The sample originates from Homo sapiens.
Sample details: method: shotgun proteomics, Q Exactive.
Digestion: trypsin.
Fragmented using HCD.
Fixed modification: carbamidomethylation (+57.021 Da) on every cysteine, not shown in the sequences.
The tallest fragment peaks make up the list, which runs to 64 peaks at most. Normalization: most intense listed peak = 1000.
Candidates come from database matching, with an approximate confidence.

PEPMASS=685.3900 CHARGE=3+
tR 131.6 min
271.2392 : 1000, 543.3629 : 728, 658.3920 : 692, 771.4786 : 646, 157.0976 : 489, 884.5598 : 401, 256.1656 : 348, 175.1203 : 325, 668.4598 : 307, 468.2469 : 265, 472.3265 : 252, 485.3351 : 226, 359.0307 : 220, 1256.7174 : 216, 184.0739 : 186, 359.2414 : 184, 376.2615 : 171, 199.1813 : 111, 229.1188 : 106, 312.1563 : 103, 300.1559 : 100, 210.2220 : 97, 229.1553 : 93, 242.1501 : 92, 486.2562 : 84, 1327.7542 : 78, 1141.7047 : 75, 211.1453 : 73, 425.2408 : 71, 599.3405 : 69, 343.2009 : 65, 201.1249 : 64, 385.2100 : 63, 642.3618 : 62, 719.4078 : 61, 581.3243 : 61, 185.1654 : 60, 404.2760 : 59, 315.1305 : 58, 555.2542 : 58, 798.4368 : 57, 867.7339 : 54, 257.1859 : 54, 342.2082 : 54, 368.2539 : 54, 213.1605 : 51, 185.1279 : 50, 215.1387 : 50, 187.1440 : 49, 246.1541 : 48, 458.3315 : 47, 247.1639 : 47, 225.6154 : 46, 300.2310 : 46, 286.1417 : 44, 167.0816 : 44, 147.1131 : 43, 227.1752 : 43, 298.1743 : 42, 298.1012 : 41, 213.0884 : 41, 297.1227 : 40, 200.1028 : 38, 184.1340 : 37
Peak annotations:
| m/z | ion |
|---|---|
| 175.1203 | y1 +R |
| 246.1541 | y2 +A |
| 359.2414 | y3 +L |
| 472.3265 | y4 +L |
| 543.3629 | y5 +A |
| 658.3920 | y6 +D |
| 771.4786 | y7 +L |
| 884.5598 | y8 +L |
| 1141.7047 | y11 +SGL |
| 1256.7174 | y12 +D |
| 1327.7542 | y13 +A |
| 157.0976 | b1 +[+43.0058]-L |
| 256.1656 | b2 +V |
| 385.2100 | b3 +E |
| 486.2562 | b4 +T |
| 599.3405 | b5 +L |
| 798.4368 | b7 +QA |
| 719.4078 | y14-H2O++ |
| 468.2469 | b4-H2O |
| 581.3243 | b5-H2O |
| 185.1279 | int. AL |
| 187.1440 | int. TL-CO |
| 199.1813 | int. LL-CO |
| 200.1028 | int. QA |
| 201.1249 | int. VE-CO |
| 215.1387 | int. TL |
| 227.1752 | int. LL |
| 229.1188 | int. VE |
| 242.1501 | int. LQ |
| 300.1559 | int. LDA |
| 315.1305 | int. QAD |
| 343.2009 | int. TLQ |
Peptide: [+43.0058]-LVETLQADSGLLLDALLAR (very strong)
Calculated monoisotopic mass: 2053.1419 Da
Error: +3.0 ppm
Bond coverage: 16 of 18
Protein match: Nucleolar protein 3 (NOL3, O60936)
Residues: 19-37
Measured neutral mass: 2053.148 Da